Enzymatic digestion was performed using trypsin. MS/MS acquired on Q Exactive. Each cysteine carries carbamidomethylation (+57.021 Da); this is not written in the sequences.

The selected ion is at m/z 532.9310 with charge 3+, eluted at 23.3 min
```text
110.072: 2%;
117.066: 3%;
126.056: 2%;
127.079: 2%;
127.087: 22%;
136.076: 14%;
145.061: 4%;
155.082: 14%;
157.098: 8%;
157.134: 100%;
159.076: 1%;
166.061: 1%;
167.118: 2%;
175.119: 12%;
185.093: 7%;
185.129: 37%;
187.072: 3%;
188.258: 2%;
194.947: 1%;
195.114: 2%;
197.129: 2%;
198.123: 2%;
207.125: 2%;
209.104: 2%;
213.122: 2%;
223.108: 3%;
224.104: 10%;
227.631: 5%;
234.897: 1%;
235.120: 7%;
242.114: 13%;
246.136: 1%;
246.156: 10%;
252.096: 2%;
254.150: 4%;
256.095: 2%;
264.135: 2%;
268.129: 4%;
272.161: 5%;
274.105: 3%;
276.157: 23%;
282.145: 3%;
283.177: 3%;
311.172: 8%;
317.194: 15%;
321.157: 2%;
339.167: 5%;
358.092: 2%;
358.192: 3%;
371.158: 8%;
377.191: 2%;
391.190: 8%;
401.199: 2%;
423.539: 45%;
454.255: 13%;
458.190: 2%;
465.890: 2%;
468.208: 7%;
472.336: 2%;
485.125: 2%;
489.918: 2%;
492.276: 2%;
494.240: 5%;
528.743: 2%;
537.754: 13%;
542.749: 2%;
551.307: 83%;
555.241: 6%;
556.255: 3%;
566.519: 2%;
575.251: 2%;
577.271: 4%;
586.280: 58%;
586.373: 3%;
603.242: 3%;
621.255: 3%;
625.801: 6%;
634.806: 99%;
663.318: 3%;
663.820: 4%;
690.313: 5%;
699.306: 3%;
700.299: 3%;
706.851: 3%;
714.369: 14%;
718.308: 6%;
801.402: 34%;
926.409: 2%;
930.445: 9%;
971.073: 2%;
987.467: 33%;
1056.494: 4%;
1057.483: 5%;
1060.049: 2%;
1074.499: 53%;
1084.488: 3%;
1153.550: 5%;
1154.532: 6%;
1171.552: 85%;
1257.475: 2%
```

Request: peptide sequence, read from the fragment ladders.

In neutral form, the 3+ precursor at m/z 532.9310 has a mass of 1595.771 Da.

y series, C-terminal end first, starting from the mass of water plus a proton (19.018):
y1 175.119: +156.101 = R
y2 246.156: +71.037 = A
y3 317.194: +71.038 = A
y4 454.255: +137.061 = H
y5 551.307: +97.052 = P
y6 714.369: +163.062 = Y
y7 801.402: +87.033 = S
y8 930.445: +129.043 = E
y9 987.467: +57.022 = G
y10 1074.499: +87.032 = S
y11 1171.552: +97.053 = P
Spacing between the final y ion and MH+: 425.23 = residues not identified by this step

b series (read from the N-terminus; start 1.007, a proton):
b2 185.129: +184.122 = a gap, perhaps A + L/I
b3 272.161: +87.032 = S

Given the precursor mass, the b ion at 272.161 and the y ion at 1171.552 break bonds that are 154.07 apart: a gap, perhaps G + P

Reading, N- to C-terminus: [gap 184.122]S[gap 154.07]PSGESYPHAAR (unresolved stretches are given as masses).

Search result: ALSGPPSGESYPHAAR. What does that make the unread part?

184.122 Da is AL, whose residues add up to 184.121.
154.07 Da is GP, whose residues add up to 154.074.
Total: 1595.769 Da calculated, 1595.771 Da from the precursor.

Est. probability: 0.99
Annotated peaks: [(110.072, "Imm-H"), (117.066, "int(SG-CO)"), (127.087, "int(GP-CO)"), (136.076, "Imm-Y"), (145.061, "int(SG)"), (155.082, "int(GP)"), (157.098, "int(PS-CO)"), (157.134, "a2"), (159.076, "int(GE-CO)"), (167.118, "b2-H2O"), (175.119, "y1"), (185.093, "int(PS)"), (185.129, "b2"), (187.072, "int(GE)"), (195.114, "int(PP)"), (207.125, "int(PH-CO)"), (209.104, "int(HA)"), (224.104, "int(SGP-H2O)"), (227.631, "y4++"), (235.120, "int(PH)"), (242.114, "int(SGP)"), (246.156, "y2"), (254.150, "b3-H2O"), (256.095, "int(SGE-H2O)"), (264.135, "int(PPS-H2O)"), (272.161, "b3"), (274.105, "int(SGE)"), (276.157, "y5++"), (282.145, "int(PPS)"), (311.172, "b4-H2O"), (317.194, "y3"), (339.167, "int(SGPP)"), (371.158, "int(PSGE)"), (377.191, "int(PHAA)"), (454.255, "y4"), (458.190, "int(PSGES)"), (468.208, "int(PPSGE)"), (494.240, "y9++"), (528.743, "y10-H2O++"), (537.754, "y10++"), (551.307, "y5"), (555.241, "int(PPSGES)"), (577.271, "y11-H2O++"), (586.280, "y11++"), (621.255, "int(PSGESY)"), (625.801, "y12-H2O++"), (634.806, "y12++"), (663.318, "y13++"), (663.820, "y13++ iso1"), (714.369, "y6"), (801.402, "y7"), (930.445, "y8"), (987.467, "y9"), (1056.494, "y10-H2O"), (1057.483, "y10-NH3"), (1074.499, "y10"), (1153.550, "y11-H2O"), (1154.532, "y11-NH3"), (1171.552, "y11")]